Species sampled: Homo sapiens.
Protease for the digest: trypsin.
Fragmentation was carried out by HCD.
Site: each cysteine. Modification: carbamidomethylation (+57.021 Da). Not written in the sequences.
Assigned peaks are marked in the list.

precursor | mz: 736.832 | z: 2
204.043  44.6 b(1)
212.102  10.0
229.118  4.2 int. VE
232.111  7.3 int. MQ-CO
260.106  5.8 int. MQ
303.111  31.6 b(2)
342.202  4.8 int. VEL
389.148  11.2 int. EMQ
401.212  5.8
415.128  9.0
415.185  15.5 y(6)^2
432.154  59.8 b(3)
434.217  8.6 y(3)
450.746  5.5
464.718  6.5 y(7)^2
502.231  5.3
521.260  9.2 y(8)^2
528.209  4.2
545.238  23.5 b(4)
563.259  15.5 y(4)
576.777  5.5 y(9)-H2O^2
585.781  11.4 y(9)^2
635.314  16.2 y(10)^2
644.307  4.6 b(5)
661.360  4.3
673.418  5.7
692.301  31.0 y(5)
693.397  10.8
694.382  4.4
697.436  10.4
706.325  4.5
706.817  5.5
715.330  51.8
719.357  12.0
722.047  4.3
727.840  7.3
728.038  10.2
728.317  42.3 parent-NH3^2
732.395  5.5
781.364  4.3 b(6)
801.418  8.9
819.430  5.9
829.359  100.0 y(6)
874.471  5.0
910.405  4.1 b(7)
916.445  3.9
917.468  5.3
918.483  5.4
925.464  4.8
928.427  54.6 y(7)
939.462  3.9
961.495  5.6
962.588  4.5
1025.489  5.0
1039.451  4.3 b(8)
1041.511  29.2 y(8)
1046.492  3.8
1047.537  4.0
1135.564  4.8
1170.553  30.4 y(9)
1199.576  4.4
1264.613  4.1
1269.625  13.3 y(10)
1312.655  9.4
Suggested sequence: (+43.01)-CVELVHEEMQR, probability 99%
Molecular formula: C59H97N19O21S2 | Cleavages seen: 8 of 10 | Protein: Dynamin-1-like protein (DNM1L, O00429) | Location: 431-441 | Organism: Homo sapiens | Stretches of unproven order: M9-R11